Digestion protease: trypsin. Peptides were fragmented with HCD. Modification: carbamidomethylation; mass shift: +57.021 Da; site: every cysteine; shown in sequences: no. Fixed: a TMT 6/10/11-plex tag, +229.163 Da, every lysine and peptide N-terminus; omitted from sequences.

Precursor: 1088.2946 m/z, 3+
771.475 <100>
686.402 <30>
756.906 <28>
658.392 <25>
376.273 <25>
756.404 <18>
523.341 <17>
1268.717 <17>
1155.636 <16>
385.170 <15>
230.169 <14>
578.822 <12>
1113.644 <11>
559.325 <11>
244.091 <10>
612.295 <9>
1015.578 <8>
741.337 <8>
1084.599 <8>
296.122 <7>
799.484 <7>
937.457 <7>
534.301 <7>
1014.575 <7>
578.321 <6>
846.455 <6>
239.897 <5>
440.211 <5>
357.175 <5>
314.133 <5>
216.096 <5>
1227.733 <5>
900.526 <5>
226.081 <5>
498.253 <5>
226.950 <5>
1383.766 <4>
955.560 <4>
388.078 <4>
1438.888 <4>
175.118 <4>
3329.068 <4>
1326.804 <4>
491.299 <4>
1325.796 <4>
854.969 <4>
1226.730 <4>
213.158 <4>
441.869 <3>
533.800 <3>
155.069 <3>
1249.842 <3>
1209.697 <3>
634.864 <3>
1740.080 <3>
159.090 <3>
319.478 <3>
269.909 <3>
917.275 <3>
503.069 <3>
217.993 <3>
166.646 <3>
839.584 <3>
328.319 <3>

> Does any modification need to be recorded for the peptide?
No, none to report.

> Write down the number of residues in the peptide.
It contains 25 residues.

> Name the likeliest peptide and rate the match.
- ITDVIPSEAINELTVLVLVNTIYFK (0.99)

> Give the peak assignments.
b5 771.48
y3 686.40
b4 658.39
y1 376.27
y2 523.34
b10 1268.72
b9 1155.64
int(PSEA) 385.17
cleaved tag 230.17
y7 1113.64
b3 559.33
int(NE) 244.09
int(PSEAIN) 612.30
y6 isotope 1015.58
b8 1084.60
int(PSE-H2O) 296.12
y4 799.48
y6 1014.58
int(INE) 357.18
int(PSE) 314.13
int(NT) 216.10
y8 isotope 1227.73
y5 900.53
int(NE-H2O) 226.08
int(PSEAI) 498.25
b7 955.56
y10 1438.89
y9 isotope 1326.80
y9 1325.80
y8 1226.73
int(VI) 213.16
y8-NH3 1209.70

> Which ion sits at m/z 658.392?
m/z 658.392 is assigned as b4, that is, the first 4 residues (ITDV), charge 1+.